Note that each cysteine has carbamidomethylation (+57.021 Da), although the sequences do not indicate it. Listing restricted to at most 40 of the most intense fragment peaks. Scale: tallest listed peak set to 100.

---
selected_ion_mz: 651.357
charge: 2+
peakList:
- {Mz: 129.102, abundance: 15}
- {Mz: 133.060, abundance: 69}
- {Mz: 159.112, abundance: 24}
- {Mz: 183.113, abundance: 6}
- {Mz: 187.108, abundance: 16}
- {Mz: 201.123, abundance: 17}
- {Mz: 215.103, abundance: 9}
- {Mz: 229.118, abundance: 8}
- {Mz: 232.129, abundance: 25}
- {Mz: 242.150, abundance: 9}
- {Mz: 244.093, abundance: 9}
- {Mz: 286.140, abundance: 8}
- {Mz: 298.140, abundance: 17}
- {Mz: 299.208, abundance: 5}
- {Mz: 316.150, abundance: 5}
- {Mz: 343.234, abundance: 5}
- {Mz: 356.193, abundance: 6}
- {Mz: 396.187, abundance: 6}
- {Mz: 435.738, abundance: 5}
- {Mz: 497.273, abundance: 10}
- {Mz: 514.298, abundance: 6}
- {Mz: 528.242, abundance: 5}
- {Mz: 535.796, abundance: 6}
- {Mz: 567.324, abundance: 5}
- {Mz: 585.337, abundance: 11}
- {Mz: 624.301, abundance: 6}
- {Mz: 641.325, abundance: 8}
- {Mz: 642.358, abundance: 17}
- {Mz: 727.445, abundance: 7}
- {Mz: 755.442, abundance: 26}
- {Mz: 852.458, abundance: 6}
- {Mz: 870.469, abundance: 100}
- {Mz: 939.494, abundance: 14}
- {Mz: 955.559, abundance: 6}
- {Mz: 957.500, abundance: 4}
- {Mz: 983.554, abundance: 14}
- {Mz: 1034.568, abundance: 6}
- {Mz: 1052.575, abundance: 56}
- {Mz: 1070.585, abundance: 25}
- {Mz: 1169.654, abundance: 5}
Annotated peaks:
- 133.060: y1
- 159.112: internal-SV-CO
- 183.113: internal-IS-H2O
- 187.108: internal-SV
- 201.123: internal-IS
- 215.103: y2-NH3
- 229.118: internal-LD
- 232.129: y2
- 242.150: internal-AGL
- 286.140: internal-GLD
- 298.140: internal-DIS-H2O
- 316.150: internal-DIS
- 343.234: b3
- 356.193: internal-IGNA
- 435.738: b9++
- 497.273: b5-NH3
- 514.298: b5
- 535.796: b11++
- 567.324: b6-H2O
- 585.337: b6
- 642.358: b7
- 727.445: a8
- 755.442: b8
- 852.458: b9-H2O
- 870.469: b9
- 955.559: a10
- 983.554: b10
- 1052.575: b11-H2O
- 1070.585: b11
- 1169.654: b12
What it could be:
1. KTIGNAGLDISVN (99%)
Elemental formula: C55H96N16O20; Calculated mass: 1300.6987 Da; Share of listed intensity explained: 87%; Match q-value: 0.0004; Organism: Caenorhabditis elegans; Precursor neutral mass: 1300.699 Da; Termini: one end was not made by the enzyme; Residues whose order the peaks leave open: K1-I3, G4-N5

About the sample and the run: This sample is of Caenorhabditis elegans origin. The peptides result from digestion with chymotrypsin.